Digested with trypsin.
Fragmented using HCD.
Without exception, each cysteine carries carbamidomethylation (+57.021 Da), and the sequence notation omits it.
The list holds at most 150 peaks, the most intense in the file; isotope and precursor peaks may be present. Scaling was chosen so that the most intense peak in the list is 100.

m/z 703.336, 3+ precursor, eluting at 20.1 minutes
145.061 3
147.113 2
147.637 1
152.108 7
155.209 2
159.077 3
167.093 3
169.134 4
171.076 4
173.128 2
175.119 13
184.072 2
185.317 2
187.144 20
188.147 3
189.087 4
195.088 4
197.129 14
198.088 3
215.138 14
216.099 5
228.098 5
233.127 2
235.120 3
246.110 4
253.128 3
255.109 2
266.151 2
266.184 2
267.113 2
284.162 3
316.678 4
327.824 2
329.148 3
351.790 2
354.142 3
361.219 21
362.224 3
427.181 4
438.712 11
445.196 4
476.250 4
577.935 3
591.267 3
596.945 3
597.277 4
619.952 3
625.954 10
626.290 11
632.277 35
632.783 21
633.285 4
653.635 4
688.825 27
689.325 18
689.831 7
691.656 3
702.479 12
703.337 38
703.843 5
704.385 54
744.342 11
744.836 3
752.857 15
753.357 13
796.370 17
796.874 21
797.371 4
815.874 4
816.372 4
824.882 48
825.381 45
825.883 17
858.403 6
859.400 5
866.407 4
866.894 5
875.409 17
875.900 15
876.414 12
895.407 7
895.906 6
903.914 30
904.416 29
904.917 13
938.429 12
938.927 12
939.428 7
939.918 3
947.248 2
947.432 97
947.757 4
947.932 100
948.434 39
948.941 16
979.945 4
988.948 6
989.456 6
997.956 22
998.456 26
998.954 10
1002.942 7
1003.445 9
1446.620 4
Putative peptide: LTSGTGSQLGNTDEDRDSVR
Confidence in the match: secure, 99%
Mods: none; Monoisotopic mass: 2106.9778 Da; Order taken from the database: G10-D13, E14-D15, S18-V19
Assigned peaks:
145.061 → internal-SG
159.077 → internal-GT
171.076 → internal-TS-H2O
175.119 → y1
187.144 → a2
188.147 → a2 M+1
189.087 → internal-TS
197.129 → b2-H2O
198.088 → internal-SQ-H2O
215.138 → b2
216.099 → internal-SQ
228.098 → internal-TSG-H2O
246.110 → internal-TSG
284.162 → b3-H2O
316.678 → y5 2+
361.219 → y3
362.224 → y3 M+1
438.712 → y7 2+
476.250 → y4
632.277 → y11 2+
632.783 → y11 2+ M+1
633.285 → y11 2+ M+2
688.825 → y12 2+
689.325 → y12 2+ M+1
689.831 → y12 2+ M+2
703.337 → parent 3+
744.342 → y13-NH3 2+
752.857 → y13 2+
753.357 → y13 2+ M+1
796.370 → y14 2+
796.874 → y14 2+ M+1
797.371 → y14 2+ M+2
815.874 → y15-H2O 2+
816.372 → y15-H2O 2+ M+1
824.882 → y15 2+
825.381 → y15 2+ M+1
825.883 → y15 2+ M+2
858.403 → y7-H2O
859.400 → y7-H2O M+1
866.407 → y16-H2O 2+
866.894 → y16-NH3 2+
875.409 → y16 2+
895.407 → y17-NH3 2+
895.906 → y17-NH3 2+ M+1
903.914 → y17 2+
904.416 → y17 2+ M+1
904.917 → y17 2+ M+2
938.429 → y18-H2O 2+
938.927 → y18-H2O 2+ M+1
939.428 → y18-H2O 2+ M+2
947.432 → y18 2+
947.932 → y18 2+ M+1
948.434 → y18 2+ M+2
948.941 → y18 2+ M+3
988.948 → y19-H2O 2+
989.456 → y19-H2O 2+ M+1
997.956 → y19 2+
998.456 → y19 2+ M+1
998.954 → y19 2+ M+2